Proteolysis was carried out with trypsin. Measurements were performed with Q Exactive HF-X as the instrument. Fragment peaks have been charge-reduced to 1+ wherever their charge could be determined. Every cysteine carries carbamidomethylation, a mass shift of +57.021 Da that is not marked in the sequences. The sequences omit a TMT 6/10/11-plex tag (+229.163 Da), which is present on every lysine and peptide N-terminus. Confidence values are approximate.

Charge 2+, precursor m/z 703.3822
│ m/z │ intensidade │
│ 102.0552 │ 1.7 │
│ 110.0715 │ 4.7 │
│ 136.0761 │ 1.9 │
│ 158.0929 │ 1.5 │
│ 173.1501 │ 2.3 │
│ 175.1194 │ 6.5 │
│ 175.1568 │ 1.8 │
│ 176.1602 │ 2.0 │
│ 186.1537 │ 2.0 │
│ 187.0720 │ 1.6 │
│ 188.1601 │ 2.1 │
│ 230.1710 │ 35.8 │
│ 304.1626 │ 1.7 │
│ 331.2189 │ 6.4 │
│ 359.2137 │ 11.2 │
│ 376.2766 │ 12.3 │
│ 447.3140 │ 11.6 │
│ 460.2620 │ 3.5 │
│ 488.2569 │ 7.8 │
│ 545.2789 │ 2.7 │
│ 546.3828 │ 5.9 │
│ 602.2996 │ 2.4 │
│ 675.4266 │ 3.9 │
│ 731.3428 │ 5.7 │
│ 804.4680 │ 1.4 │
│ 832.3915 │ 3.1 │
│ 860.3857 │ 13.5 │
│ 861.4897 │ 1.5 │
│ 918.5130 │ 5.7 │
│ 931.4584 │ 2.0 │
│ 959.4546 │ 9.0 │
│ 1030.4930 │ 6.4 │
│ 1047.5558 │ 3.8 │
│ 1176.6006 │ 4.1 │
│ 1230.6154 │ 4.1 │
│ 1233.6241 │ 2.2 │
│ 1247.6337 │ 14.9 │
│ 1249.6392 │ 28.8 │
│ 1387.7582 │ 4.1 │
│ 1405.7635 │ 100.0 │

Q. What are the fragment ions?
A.
mz,ion
376.2766,y1
447.3140,y2
546.3828,y3
675.4266,y4
804.4680,y5
861.4897,y6
918.5130,y7
1047.5558,y8
359.2137,b1
488.2569,b2
545.2789,b3
602.2996,b4
731.3428,b5
860.3857,b6
959.4546,b7
1030.4930,b8
331.2189,a1
460.2620,a2
832.3915,a6
931.4584,a7
1405.7635,precursor
102.0552,imm E
230.1710,intact tag

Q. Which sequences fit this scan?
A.
  EEGGEEVAK: 99%

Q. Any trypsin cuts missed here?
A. Missed sites: 0.